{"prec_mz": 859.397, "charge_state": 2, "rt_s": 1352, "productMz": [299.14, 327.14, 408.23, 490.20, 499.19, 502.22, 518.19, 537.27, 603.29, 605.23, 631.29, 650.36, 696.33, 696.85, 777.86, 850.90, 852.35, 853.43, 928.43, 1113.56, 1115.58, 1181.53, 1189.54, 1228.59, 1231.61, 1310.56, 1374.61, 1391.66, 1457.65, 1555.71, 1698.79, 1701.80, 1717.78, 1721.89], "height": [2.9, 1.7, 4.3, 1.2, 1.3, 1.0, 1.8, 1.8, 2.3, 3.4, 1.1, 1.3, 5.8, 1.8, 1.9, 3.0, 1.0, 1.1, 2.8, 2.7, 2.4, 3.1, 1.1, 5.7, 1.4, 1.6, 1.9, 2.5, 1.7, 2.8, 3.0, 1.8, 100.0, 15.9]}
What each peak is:
408.23	y_3
537.27	y_4
928.43	y_7
1113.56	y_9
1228.59	y_10
1391.66	y_11
696.33	y_11++
777.86	y_12++
327.14	b_2
490.20	b_3
605.23	b_4
1181.53	b_9
1310.56	b_10
1457.65	b_11
1374.61	y_11-NH3
299.14	a_2
1717.78	precursor
499.19	internal YYDG
Possible sequences:
1) YYYDGKDYIEFNK (0.90)
Chemical formula: C82H108N16O25
Matched intensity: 77%
Cleavages seen: 8 of 12
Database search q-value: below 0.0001
Source protein: Zinc-alpha-2-glycoprotein (AZGP1, P25311)
Location: 137-149
Protein's organism: Homo sapiens
Order not shown by the fragments: G5-K6, D7-I9, N12-K13

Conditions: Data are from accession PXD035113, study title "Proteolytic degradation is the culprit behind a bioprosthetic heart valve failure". The sample derives from Homo sapiens. The digestion used trypsin. Spectrometer: maXis.